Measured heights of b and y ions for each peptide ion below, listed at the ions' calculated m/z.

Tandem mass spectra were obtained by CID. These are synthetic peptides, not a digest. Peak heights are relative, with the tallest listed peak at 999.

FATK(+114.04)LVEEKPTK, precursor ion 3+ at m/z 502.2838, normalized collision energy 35
219.113 130 b2
237.158 20 y4++
301.679 90 y5++
320.160 30 b3
338.195 10 b5++
345.213 100 y3
366.200 60 y6++
387.729 20 b6++
415.735 120 y7++
452.250 20 b7++
472.277 90 y8++
473.308 80 y4
562.298 30 b4
593.346 120 y9++
602.351 110 y5
629.346 20 b10++
643.869 999 y10++
675.382 70 b5
679.388 230 y11++
679.869 340 b11++
731.393 220 y6
774.451 40 b6
830.462 40 y7
903.493 20 b7
943.546 30 y8

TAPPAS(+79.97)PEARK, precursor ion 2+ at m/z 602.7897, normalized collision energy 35
374.251 30 y3
468.221 330 y8++
516.747 999 y9++
935.435 20 y8
1032.487 10 y9

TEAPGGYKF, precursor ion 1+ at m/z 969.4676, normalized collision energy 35
294.181 20 y2
457.245 30 y3
513.230 20 b6
514.266 30 y4
571.287 40 y5
668.340 999 y6
676.294 180 b7
739.377 609 y7
804.389 60 b8
868.420 10 y8

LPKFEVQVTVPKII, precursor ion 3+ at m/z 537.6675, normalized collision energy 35
211.144 20 b2
335.729 60 y6++
339.239 40 b3
357.713 30 b6++
373.281 10 y3
385.263 20 y7++
421.742 320 b7++
449.292 90 y8++
471.276 440 b8++
486.307 30 b4
498.826 310 y9++
521.800 90 b9++
563.348 20 y10++
569.402 10 y5
571.334 999 b10++
615.350 40 b5
670.450 220 y6
700.929 90 y12++
714.419 130 b6
740.450 30 b13++
749.456 170 y13++
769.518 220 y7
842.477 80 b7
941.545 140 b8

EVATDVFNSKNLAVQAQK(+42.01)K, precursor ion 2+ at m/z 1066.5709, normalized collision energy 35
317.218 120 y2
445.277 130 y3
516.314 450 y4
546.272 20 b10++
615.298 110 b6
644.373 460 y5
659.836 10 b12++
685.891 90 y12++
695.354 20 b13++
743.441 490 y6
744.888 340 b14++
759.425 130 y13++
762.367 100 b7
808.960 999 y14++
814.478 599 y7
844.436 20 b16++
866.473 200 y15++
876.410 110 b8
908.465 100 b17++
916.997 470 y16++
927.562 350 y8
952.515 569 y17++
963.442 100 b9
993.518 190 b18++
1002.050 410 y18++
1041.605 769 y9
1091.537 80 b10
1169.700 300 y10
1205.580 90 b11
1256.732 460 y11
1318.664 200 b12
1370.775 490 y12
1389.701 220 b13
1488.769 340 b14
1517.844 500 y13
1616.912 210 y14
1687.865 90 b16
1731.939 60 y15
1815.924 120 b17
1832.986 110 y16